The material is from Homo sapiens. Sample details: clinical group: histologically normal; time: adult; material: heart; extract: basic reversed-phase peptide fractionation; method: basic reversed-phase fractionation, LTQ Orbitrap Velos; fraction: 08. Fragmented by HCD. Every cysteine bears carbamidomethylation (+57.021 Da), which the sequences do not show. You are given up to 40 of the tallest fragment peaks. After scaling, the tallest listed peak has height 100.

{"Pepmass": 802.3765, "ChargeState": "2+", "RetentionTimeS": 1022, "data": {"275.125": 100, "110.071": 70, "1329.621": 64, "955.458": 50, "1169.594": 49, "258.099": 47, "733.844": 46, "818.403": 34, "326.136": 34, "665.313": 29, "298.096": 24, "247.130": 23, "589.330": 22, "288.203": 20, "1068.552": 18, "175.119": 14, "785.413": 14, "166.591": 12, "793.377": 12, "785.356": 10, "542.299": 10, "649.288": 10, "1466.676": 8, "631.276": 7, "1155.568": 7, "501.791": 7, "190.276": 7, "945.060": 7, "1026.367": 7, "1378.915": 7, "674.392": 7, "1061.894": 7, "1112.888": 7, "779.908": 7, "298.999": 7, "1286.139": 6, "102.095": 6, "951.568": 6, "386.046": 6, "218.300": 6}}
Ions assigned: 175.119: y1, 288.203: y2, 818.403: y7, 955.458: y8, 1068.552: y9, 1169.594: y10, 1329.621: y11, 665.313: y11(2+), 1466.676: y12, 733.844: y12(2+), 275.125: b2, 649.288: b5, 631.276: b5-H2O, 247.130: a2, 298.096: int(HC), 110.071: imm H
Candidate: HHCTIHGNTEELR (firm, 99%)
PTMs: only the fixed ones | Elemental formula: C65H102N24O22S | Calculated monoisotopic mass: 1602.7321 Da | Precursor mass error: +3.9 ppm | Bond coverage: 8 of 12 | Stretches of unproven order: G7-E11